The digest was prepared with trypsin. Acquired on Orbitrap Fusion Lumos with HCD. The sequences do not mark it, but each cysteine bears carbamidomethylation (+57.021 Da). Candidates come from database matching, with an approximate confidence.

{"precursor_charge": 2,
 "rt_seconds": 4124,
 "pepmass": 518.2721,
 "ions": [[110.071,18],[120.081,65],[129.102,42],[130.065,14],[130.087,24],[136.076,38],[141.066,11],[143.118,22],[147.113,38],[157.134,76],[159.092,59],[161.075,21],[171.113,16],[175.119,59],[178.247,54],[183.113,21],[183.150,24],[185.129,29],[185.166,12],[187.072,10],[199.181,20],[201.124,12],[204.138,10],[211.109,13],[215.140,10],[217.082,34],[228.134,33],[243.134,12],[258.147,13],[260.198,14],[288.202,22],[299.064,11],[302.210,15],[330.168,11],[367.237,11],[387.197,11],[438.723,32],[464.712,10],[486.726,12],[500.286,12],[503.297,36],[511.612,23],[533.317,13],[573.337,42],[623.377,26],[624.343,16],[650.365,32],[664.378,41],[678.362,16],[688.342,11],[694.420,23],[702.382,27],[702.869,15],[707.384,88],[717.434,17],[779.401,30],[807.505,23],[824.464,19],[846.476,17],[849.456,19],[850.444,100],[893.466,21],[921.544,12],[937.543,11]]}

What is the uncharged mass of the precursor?
1034.530 Da, the result of (m/z minus 1.00728) times 2.

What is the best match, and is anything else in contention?
AAWGFGSIAR (confident)

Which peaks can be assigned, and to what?
175.119 (y1); 503.297 (y5); 650.365 (y6); 707.384 (y7); 893.466 (y8); 438.723 (y8-NH3++); 258.147 (int. GSI); 120.081 (immonium F); 159.092 (immonium W)

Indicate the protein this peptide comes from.
Uncharacterized protein (Moth_2138, Q2RGK9), residues 247 to 256; number of other genes with the same peptide: 1.

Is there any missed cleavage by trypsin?
Missed cleavages: none.

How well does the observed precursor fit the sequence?
Theoretical m/z = 518.2722, thus error = -0.1 ppm.

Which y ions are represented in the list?
y1, y5, y6, y7 and y8.